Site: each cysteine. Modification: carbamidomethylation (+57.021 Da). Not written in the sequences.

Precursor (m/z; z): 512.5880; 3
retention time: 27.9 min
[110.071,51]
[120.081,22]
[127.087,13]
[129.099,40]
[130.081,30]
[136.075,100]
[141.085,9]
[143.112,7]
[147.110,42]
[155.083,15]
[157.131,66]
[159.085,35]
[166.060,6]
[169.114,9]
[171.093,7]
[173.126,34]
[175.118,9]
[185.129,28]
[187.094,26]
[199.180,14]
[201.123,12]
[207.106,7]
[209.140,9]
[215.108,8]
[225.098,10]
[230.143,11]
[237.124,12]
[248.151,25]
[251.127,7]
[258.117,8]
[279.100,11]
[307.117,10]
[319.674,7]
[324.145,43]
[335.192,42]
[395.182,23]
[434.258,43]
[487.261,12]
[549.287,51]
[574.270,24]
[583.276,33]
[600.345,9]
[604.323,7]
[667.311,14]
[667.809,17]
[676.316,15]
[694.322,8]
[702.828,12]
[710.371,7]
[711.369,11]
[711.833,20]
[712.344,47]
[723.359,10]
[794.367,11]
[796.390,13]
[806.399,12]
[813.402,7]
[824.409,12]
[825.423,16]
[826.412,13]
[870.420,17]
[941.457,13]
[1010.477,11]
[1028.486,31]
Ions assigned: 147.110 [y1 +K], 335.192 [y3 +ST], 434.258 [y4 +V], 549.287 [y5 +D], 712.344 [y6 +Y], 813.402 [y7 +T], 870.420 [y8 +G], 941.457 [y9 +A], 1028.486 [y10 +S], 583.276 [y11^2 +H], 676.316 [y12^2 +W], 711.833 [y13^2 +A], 185.129 [b2 +LA], 723.359 [b7], 824.409 [b8 +T], 1010.477 [y10-18], 574.270 [y11-18^2], 667.311 [y12-18^2], 667.809 [y12-17^2], 702.828 [y13-18^2], 806.399 [b8-18], 157.131 [a2], 225.098 [int HS], 324.145 [int WH], 395.182 [int AWH], 110.071 [imm(H)], 136.075 [imm(Y)]
Top candidate: LAWHSAGTYDVSTK (confidence 99%)
Molecular formula: C69H102N18O22 | Share of listed intensity explained: 61% | Bond coverage: 12 of 13 | Measured neutral mass: 1534.742 Da

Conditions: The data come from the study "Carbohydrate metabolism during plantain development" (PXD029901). Sample from Musa AAB Group. Fruit pulp proteomes of two plantain banana cultivars were followed from bunch emergence to maturity to study starch and sugar synthesis and breakdown. Five plants per cultivar were sampled repeatedly, one fruit per plant, at successive weeks after bunch emergence (6 to 12 weeks analysed by proteomics), combined with metabolite quantification and flux modelling. Experimental condition: material: fruit pulp; extract: phenol extraction, ammonium acetate precipitation, tryptic digest. Cleaved with trypsin. MS instrument: Q Exactive.